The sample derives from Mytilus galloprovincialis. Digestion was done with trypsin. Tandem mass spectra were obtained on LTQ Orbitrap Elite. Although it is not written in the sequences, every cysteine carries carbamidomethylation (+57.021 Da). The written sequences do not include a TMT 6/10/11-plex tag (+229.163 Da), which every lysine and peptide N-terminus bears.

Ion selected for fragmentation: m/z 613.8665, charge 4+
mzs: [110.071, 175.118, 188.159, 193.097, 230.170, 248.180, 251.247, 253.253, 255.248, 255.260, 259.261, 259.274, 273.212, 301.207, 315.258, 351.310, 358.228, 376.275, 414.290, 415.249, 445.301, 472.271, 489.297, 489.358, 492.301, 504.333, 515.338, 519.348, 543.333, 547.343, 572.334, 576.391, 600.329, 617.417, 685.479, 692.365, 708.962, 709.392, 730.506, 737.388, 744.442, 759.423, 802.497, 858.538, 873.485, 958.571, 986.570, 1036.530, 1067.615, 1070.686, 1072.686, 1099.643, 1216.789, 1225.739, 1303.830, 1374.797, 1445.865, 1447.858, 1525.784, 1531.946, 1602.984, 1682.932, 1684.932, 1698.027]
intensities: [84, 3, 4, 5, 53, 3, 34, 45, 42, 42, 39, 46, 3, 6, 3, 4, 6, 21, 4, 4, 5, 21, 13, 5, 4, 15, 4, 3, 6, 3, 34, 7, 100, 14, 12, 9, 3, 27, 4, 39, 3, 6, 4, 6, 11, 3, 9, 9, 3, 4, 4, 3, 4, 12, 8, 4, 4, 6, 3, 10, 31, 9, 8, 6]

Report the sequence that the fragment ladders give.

The precursor has m/z 613.8665 and charge 4+, which gives a neutral mass of 2451.437 Da.

y series from the C-terminal end, starting value H2O + H+ (19.018):
y1 376.275: +357.257 = K(+229.16)
y2 504.333: +128.058 = Q
y3 617.417: +113.084 = L/I
y4 730.506: +113.089 = L/I
y? 1303.830: +573.324 = residues left unassigned
y? 1531.946: +228.116 = possibly D + L/I, or E + V
y? 1602.984: +71.038 = A
Delta (MH+ - last y): 849.46 = residues left unassigned

We read the b series from the N-terminus, starting from a proton (1.007):
b1 358.228: +357.221 = Q with the terminal +229.16
b2 415.249: +57.021 = G
b3 472.271: +57.022 = G
b4 600.329: +128.058 = Q
b5 737.388: +137.059 = H
b? 1036.530: +299.142 = residues left unassigned

Across the two ladders, b 737.388 to the complement of y 1602.984: 113.08 = L/I
Across the two ladders, b 1036.530 to the complement of y 1531.946: 115.02 = D
Across the two ladders, b 1036.530 to the complement of y 1303.830: 113.09 = L/I

What the steps support is QGGQHLADL<573.324>LLQK; they leave the rest open. I and L are not distinguished.

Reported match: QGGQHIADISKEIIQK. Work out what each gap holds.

Gap 573.324 -> SK[TMT6plex]E (573.333)
Calculated mass 2451.442 Da; observed 2451.437 Da.

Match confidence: near certain, 99%
Peaks accounted for: 600.329 -> b4; 110.071 -> immonium H; 230.170 -> whole tag; 737.388 -> b5; 572.334 -> a4; 1602.984 -> y10; 709.392 -> a5; 376.275 -> y1; 472.271 -> b3; 504.333 -> y2; 617.417 -> y3; 1531.946 -> y9; 1036.530 -> b8; 1303.830 -> y7; 858.538 -> y11++; 358.228 -> b1; 730.506 -> y4; 415.249 -> b2; 708.962 -> y8++